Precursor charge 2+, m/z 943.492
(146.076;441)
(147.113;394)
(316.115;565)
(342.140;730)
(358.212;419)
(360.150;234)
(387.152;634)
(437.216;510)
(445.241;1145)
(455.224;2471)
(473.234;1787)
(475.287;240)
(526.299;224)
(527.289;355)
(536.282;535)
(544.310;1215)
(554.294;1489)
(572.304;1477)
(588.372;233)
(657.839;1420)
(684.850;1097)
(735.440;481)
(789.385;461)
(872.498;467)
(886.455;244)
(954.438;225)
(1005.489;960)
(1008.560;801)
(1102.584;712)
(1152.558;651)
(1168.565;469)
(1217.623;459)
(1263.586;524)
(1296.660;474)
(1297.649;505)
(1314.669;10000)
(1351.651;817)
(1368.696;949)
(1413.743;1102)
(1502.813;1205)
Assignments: 147.113 y1+ +K, 475.287 y4+ +NTL, 588.372 y5+ +L, 735.440 y6+ +F, 872.498 y7+ +H, 1102.584 y9+ +ET, 1217.623 y10+ +D, 1314.669 y11+ +P, 657.839 y11++, 1413.743 y12+ +V, 360.150 b5+, 473.234 b6+ +L, 572.304 b7+ +V, 1296.660 y11-H2O+, 1297.649 y11-NH3+, 342.140 b5-H2O+, 455.224 b6-H2O+, 554.294 b7-H2O+, 445.241 a6+, 544.310 a7+
Best hit: TGSGGLVPDETHFLNTLK - strong, 90%
Mods: none
Theoretical neutral mass: 1884.9581 Da
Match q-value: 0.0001
Protein: Glutamate--cysteine ligase (Pden_2845, A1B5Y5)
Residues: 408-425
Measured neutral mass: 1884.969 Da
Order not shown by the fragments: T1-G5, E10-T11, N15-L17

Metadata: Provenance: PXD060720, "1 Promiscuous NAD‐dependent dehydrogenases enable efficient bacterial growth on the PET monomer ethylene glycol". Material from Paracoccus denitrificans SD1 was analysed. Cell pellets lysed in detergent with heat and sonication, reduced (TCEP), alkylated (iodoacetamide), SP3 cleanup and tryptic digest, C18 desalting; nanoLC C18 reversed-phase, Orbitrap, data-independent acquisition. The sample: material: cells. Digestion enzyme: trypsin. Tandem mass spectra were obtained on Orbitrap Exploris 480 by means of HCD fragmentation.